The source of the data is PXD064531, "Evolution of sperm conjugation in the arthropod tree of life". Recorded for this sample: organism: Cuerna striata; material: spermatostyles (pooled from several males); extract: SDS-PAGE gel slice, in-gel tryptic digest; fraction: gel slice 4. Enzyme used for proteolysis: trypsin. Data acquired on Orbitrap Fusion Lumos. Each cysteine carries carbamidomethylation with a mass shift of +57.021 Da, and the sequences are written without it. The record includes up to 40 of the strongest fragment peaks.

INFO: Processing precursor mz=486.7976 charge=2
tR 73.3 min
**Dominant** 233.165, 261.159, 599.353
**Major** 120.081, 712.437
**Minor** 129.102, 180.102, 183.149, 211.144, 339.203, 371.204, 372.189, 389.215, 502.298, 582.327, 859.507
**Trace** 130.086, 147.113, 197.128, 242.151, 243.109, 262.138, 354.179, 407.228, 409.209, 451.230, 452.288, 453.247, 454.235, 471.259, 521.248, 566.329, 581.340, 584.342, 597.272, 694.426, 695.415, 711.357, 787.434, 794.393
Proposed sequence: LFLPIQNK
Conf.: confident
Modifications: none
Chemical formula: C47H77N11O11
Calculated monoisotopic mass: 971.5804 Da
Error: +0.3 ppm
Explained intensity: 89%
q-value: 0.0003
Neutral mass: 971.581 Da
Stretches of unproven order: none
Peak assignments: y1 at 147.113, y3 at 389.215, y4 at 502.298, y5 at 599.353, y7 at 859.507, b2 at 261.159, b6 at 712.437, y1-H2O at 129.102, y1-NH3 at 130.086, y3-H2O at 371.204, y3-NH3 at 372.189, y5-NH3 at 582.327, b6-H2O at 694.426, b6-NH3 at 695.415, a2 at 233.165, int LP-CO at 183.149, int LP at 211.144, int IQ at 242.151, int QN at 243.109, int PIQ at 339.203, int LPIQ at 452.288, int PIQN at 453.247, imm. F at 120.081